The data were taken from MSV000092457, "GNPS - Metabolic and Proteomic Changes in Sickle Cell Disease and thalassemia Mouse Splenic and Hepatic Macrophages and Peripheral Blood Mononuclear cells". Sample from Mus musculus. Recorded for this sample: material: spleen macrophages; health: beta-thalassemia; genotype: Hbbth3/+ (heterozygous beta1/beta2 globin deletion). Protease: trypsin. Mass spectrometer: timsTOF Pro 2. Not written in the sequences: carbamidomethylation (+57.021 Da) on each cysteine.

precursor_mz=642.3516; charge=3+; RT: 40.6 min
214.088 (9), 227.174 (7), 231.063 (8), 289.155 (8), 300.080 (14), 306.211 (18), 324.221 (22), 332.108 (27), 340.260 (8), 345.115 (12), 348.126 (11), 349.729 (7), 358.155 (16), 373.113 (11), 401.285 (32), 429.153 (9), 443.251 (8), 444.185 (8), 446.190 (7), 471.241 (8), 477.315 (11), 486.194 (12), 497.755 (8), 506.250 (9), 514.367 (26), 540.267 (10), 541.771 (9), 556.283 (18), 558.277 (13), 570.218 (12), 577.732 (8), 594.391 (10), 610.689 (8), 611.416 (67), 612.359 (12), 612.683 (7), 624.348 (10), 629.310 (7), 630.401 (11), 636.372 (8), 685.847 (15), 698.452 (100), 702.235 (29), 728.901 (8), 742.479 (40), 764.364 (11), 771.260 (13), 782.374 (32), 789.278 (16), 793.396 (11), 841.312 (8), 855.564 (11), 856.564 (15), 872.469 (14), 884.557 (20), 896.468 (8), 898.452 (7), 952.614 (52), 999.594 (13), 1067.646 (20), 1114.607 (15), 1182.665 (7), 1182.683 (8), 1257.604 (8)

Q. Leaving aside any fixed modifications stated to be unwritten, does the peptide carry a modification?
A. No.

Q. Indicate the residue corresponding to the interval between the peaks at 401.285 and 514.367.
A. The difference is 113.082, which corresponds to leucine or isoleucine (L/I), residue mass 113.084.

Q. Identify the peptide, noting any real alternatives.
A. LILPDCVDDSVSPIILR [very strong, 99%]

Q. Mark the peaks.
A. b2 at 227.174 | y5^2 at 306.211 | b3 at 340.260 | y6^2 at 349.729 | int(PDC) at 373.113 | y3 at 401.285 | y4 at 514.367 | y5-NH3 at 594.391 | y5 at 611.416 | y6 at 698.452 | int(PDCVDD) at 702.235 | y14^2 at 793.396 | y8 at 884.557 | y9 at 999.594 | y10 at 1114.607
Another precursor seems to contribute: TDDPLLQLLQK, 2+, precursor 642.36. Ions: b3 at 332.108 | y6 at 742.479 | y7 at 855.564 | b8 at 896.468 | y8 at 952.614 | y9 at 1067.646 | y10 at 1182.665